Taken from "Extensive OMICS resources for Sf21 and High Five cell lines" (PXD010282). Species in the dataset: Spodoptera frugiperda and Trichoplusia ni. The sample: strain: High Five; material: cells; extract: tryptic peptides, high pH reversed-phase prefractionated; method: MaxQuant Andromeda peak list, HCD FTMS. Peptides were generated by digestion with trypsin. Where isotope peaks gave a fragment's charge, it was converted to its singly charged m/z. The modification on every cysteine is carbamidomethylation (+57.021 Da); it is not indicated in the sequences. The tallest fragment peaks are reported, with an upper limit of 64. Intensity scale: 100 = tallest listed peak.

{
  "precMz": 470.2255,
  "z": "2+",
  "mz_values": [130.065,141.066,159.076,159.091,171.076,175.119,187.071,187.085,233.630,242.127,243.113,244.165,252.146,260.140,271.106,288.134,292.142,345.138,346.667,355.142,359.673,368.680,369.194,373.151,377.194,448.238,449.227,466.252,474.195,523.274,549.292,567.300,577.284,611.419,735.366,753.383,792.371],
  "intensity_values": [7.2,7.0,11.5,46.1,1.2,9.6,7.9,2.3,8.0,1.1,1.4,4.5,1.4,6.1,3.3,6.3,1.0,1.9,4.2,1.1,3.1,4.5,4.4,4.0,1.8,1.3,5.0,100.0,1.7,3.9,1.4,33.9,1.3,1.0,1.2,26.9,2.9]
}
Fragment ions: 175.119 y1 +R, 466.252 y4 +PGH, 233.630 y4²⁺, 567.300 y5 +T, 753.383 y6 +W, 377.194 y6²⁺, 187.071 b2 +GE, 373.151 b3 +W, 474.195 b4 +T, 449.227 y4-NH3, 549.292 y5-H2O, 735.366 y6-H2O, 368.680 y6-NH3²⁺, 355.142 b3-H2O, 159.076 a2, 260.140 int(WT-CO), 288.134 int(WT), 292.142 int(PGH), 159.091 immonium W
Ranked matches:
- GEWTPGHR	near certain, 99%
Formula: C41H58N14O12
Calculated mass: 938.4359 Da
Precursor error: +0.6 ppm
Matched intensity: 84%
Bonds covered: 4 of 7
Order not fixed by the main ion series: G1-E2, P5-H7